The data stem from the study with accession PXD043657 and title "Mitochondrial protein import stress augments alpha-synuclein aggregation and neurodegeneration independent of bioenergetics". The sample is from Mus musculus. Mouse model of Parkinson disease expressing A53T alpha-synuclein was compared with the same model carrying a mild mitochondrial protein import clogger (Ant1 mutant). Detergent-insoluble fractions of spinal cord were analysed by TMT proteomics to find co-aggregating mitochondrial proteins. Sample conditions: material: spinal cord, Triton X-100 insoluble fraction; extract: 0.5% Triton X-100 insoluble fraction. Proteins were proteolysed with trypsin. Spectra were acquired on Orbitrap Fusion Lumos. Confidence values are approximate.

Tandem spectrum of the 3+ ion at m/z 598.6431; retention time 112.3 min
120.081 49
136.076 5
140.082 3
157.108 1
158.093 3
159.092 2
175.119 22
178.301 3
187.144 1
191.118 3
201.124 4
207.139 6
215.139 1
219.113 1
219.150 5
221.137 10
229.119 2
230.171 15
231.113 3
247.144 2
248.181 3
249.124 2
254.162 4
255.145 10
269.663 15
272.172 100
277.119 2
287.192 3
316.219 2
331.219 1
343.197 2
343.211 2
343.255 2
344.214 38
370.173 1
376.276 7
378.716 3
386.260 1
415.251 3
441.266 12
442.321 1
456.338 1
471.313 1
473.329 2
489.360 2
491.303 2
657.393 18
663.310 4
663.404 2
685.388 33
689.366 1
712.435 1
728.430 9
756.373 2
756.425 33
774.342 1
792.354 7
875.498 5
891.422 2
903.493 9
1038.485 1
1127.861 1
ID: (tmt)-GGPPFAFVEFEDPR
Estimated probability: 0.99
Other contenders: n/a
Theoretical neutral mass: 1792.8987 Da | Precursor mass error: +4.9 ppm | Intensity explained: 82% | Bond coverage: 10 of 13 | Taxon: Mus musculus | Stretches of unproven order: P4-F5, F10-D12
Annotated peaks:
y1: 175.119
y2: 272.172
y5: 663.310
y6: 792.354
y7: 891.422
y8: 1038.485
b1: 287.192
b2: 344.214
b3: 441.266
b5: 685.388
b6: 756.425
b7: 903.493
y1-18: 157.108
y1-17: 158.093
y2-18: 254.162
y2-17: 255.145
y3-17: 370.173
y6-18: 774.342
a2: 316.219
a5: 657.393
a6: 728.430
a7: 875.498
internal FA-28: 191.118
internal VE-28: 201.124
internal FA: 219.113
internal FV-28: 219.150
internal VE: 229.119
internal FV: 247.144
internal EF-28: 249.124
internal EF: 277.119
imm(F): 120.081
intact tag: 230.171